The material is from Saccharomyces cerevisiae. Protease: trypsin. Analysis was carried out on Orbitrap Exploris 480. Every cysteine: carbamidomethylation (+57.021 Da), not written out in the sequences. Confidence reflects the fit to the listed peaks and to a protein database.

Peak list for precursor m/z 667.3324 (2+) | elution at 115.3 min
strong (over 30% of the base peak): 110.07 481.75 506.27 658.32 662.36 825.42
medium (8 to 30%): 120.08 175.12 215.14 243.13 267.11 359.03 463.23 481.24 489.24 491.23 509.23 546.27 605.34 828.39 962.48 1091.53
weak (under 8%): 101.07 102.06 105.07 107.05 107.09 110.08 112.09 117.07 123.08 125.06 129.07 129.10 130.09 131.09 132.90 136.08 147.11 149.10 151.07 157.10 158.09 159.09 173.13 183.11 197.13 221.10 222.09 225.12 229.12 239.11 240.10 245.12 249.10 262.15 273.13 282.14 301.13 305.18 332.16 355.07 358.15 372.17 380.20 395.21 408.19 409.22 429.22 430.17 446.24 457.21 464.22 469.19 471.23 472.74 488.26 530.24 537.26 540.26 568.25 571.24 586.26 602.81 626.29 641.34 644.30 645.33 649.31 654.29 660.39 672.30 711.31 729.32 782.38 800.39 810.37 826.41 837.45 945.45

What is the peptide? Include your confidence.
ELEHYGVPFSR (confidence 0.99)

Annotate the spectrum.
102.06  a1
110.07  Imm-H
112.09  Imm-R-NH3
120.08  Imm-F
136.08  Imm-Y
158.09  y1-NH3
175.12  y1
197.13  internal VP
215.14  a2
225.12  b2-H2O
239.11  internal EH-CO
243.13  b2
245.12  y2-NH3
249.10  internal EH-H2O
262.15  y2
267.11  internal EH
273.13  internal HY-CO
301.13  internal HY
332.16  internal PFS
358.15  internal HYG
372.17  b3
380.20  internal LEH
409.22  y3
430.17  internal EHY
463.23  b8++
472.74  y8-H2O++
481.24  a4
481.75  y8++
488.26  y4-H2O
489.24  y4-NH3
491.23  b4-H2O
506.27  y4
509.23  b4
537.26  y9-H2O++
546.27  y9++
602.81  y10++
605.34  y5
644.30  a5
645.33  y6-NH3
654.29  b5-H2O
658.32  precursor-H2O++
662.36  y6
672.30  b5
711.31  b6-H2O
729.32  b6
800.39  a7
810.37  b7-H2O
825.42  y7
828.39  b7
945.45  y8-NH3
962.48  y8
1091.53  y9